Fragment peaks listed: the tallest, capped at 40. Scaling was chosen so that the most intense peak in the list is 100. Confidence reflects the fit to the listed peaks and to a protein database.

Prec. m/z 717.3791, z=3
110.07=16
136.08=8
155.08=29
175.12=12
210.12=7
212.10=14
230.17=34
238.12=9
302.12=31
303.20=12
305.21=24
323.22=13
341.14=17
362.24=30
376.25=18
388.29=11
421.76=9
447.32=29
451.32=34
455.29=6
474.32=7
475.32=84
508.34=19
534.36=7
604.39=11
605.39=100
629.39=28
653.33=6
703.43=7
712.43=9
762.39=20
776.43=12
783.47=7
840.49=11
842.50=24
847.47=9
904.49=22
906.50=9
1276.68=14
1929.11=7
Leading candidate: [+304.2071]-GIPGM[+15.9949]AGPGGEPGM[+15.9949]PGK[+304.2071]
Confidence in the match: 0.98
Mods: a TMTpro tag on the N-terminus, oxidation on M5, oxidation on M14 and a TMTpro tag on K17
Elemental formula: C80[13C]14H154N20[15N]4O28S2
Precursor error: -0.1 ppm
Cleavages seen: 10 of 16
Organism: Mus musculus
Marked peaks: 605.39 [y3] | 475.32 [b2] | 451.32 [y1] | 302.12 [PGM[+15.9949] internal] | 362.24 [b1] | 155.08 [PG internal] | 447.32 [a2] | 629.39 [b4] | 305.21 [whole tag] | 842.50 [y6-CH4SO] | 904.49 [b7] | 508.34 [y2] | 341.14 [PGGE internal] | 212.10 [GPG internal] | 303.20 [y3++] | 776.43 [b5] | 840.49 [b7-CH4SO] | 847.47 [b6] | 906.50 [y6] | 712.43 [b5-CH4SO] | 783.47 [b6-CH4SO]

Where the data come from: Taxonomy: Mus musculus. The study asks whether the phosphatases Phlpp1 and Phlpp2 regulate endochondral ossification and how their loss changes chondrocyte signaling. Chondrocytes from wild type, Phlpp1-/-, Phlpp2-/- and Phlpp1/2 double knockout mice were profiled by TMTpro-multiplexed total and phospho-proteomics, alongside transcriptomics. The protease used was trypsin. Note that the instrument was Orbitrap Fusion Lumos.